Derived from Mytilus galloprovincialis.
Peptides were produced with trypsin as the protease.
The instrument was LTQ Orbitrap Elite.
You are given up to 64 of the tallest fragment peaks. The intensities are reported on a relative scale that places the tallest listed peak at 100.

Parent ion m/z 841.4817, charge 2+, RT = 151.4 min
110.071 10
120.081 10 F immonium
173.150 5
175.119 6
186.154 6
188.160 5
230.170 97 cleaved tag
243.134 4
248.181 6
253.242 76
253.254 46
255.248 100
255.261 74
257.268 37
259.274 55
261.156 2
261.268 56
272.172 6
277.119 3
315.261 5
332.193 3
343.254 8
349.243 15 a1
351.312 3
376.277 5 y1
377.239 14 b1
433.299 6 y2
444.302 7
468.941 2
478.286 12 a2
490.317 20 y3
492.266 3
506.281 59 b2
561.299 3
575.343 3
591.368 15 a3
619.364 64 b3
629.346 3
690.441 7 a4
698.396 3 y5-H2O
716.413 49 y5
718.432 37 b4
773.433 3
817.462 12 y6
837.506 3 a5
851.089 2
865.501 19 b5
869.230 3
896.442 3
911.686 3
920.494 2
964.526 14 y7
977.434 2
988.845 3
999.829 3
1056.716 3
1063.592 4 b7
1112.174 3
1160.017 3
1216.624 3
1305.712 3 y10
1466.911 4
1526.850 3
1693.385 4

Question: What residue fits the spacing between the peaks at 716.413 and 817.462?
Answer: Measured gap 101.049 versus residue mass 101.048: a match to threonine (T).

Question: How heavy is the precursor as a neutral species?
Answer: 1680.949 Da, obtained as 2 × (m/z − 1.00728).

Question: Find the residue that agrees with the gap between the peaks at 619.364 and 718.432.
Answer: Between the peaks lies a gap of 99.068, matching valine (V), for which the residue mass is 99.068.

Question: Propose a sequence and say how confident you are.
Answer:
1) (tmt)-FELVFTPEGGK(tmt) [99%]

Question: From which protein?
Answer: Isocitrate dehydrogenase [NADP] (I1VYX6), residues 190 to 200 (shared; other genes: 3).

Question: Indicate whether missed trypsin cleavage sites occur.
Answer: Zero.

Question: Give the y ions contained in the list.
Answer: y1, y2, y3, y5, y6, y7 and y10.